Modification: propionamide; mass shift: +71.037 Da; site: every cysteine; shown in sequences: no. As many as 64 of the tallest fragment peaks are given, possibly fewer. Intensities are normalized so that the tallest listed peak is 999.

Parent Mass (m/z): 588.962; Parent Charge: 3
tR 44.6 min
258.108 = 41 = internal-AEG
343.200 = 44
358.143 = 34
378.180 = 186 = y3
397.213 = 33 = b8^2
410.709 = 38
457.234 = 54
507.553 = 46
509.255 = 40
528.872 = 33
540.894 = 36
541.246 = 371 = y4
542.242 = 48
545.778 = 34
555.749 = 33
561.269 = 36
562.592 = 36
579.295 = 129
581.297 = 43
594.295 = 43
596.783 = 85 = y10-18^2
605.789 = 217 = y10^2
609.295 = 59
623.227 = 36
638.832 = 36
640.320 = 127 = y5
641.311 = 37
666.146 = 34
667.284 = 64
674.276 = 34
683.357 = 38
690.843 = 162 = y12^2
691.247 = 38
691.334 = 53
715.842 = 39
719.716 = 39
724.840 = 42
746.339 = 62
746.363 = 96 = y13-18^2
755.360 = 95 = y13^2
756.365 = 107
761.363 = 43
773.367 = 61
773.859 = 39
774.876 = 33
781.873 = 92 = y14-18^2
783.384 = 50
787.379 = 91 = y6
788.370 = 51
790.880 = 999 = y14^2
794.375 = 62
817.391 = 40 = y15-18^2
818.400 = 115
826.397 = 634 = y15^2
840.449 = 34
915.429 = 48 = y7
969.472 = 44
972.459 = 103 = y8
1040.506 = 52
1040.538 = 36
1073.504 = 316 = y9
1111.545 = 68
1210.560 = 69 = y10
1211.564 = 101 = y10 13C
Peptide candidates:
* IAAEGIHTGQFVYCGK (0.99)
Formula: C79H121N21O23S | Calculated mass: 1763.8665 Da | From protein: Large ribosomal subunit protein uL2 (RPL8, P62917) | Taxon: Homo sapiens | Neutral mass: 1763.864 Da | Specificity: one end was not made by the enzyme | Stretches of unproven order: G5-I6, C14-K16

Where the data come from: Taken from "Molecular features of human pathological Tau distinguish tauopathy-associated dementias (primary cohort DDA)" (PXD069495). The sample was taken from Homo sapiens. Sample conditions: material: cerebral cortex; clinical group: chronic traumatic encephalopathy; extract: sarkosyl-insoluble fraction. Proteins were cut into peptides with trypsin. Instrument of acquisition: timsTOF Pro.